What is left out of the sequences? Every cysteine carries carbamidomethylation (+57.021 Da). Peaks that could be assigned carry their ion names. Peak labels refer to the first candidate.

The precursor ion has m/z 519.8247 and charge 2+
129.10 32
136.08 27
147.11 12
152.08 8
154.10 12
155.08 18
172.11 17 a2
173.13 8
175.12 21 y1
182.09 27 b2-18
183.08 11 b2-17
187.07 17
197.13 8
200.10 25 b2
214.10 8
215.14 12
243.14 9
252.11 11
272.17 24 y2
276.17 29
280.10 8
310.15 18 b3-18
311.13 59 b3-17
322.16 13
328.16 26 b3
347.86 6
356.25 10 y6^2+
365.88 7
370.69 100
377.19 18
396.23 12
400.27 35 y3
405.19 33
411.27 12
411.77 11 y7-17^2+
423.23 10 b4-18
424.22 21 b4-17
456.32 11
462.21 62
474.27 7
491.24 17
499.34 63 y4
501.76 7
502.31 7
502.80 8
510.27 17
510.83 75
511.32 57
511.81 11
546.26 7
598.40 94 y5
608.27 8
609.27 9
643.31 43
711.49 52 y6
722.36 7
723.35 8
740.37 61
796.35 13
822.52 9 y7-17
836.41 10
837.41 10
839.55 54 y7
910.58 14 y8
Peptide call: QAQIVVKPR (99%)
Mods: none
Mass error: +0.3 ppm
Intensity explained: 41%
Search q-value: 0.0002
Species: Homo sapiens
Neutral mass: 1037.635 Da

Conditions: The sample comes from Homo sapiens. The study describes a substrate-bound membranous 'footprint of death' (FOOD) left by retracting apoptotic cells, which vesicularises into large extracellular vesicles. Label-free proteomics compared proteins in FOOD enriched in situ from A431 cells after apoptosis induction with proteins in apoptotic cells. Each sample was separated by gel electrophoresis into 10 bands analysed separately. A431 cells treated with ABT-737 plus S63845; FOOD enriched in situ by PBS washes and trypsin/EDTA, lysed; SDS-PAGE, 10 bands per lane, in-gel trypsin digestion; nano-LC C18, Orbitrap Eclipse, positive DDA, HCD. Conditions of this sample: strain: A431; treatment: BH3-mimetic cocktail (ABT-737 plus S63845); dose: 2.5 µM ABT-737, 0.5 µM S63845. Protein cleavage by trypsin. Instrument = Orbitrap Eclipse; fragmentation = HCD.